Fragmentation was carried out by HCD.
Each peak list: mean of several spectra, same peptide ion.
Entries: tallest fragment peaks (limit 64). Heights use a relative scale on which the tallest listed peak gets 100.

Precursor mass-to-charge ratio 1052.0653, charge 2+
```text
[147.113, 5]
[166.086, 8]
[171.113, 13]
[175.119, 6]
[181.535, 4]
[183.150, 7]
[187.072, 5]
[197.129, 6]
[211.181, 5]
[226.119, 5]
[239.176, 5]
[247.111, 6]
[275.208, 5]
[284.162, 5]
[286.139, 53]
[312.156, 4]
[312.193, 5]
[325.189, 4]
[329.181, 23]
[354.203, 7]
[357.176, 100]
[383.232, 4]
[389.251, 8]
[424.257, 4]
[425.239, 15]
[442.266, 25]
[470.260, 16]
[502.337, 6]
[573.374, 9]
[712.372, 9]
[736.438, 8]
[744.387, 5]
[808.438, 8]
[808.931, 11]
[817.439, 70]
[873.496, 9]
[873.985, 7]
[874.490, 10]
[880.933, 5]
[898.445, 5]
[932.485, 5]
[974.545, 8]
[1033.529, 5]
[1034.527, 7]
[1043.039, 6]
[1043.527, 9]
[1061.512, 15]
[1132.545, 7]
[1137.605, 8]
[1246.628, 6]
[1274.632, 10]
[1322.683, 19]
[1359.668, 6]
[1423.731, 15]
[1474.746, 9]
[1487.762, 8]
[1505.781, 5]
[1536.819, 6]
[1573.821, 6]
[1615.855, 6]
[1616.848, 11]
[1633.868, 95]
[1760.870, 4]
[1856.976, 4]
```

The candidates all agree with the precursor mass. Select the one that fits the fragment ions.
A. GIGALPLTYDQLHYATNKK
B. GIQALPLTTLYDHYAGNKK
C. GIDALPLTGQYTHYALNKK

Result: C, GIDALPLTGQYTHYALNKK. Matching b and y ions: 5 for A, 8 for B and 20 for C.

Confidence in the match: high
Fragment annotation: b4 357.176; y14 1633.868; y14++ 817.439; b3 286.139; a5 442.266; a4 329.181; y11 1322.683; b5 470.260; y12 1423.731; b2 171.113; y14-NH3 1616.848; y14-NH3++ 808.931; y15++ 13C 874.490; y12++ 712.372; y5 573.374; y7 873.496; y9 1137.605; y14-H2O++ 808.438; y6 736.438; y3 389.251; y8 974.545; y15++ 873.985; y4 502.337; y13 1536.819; y14-H2O 1615.855; internal DA 187.072; internal PLT 312.193; y2 275.208; y1 147.113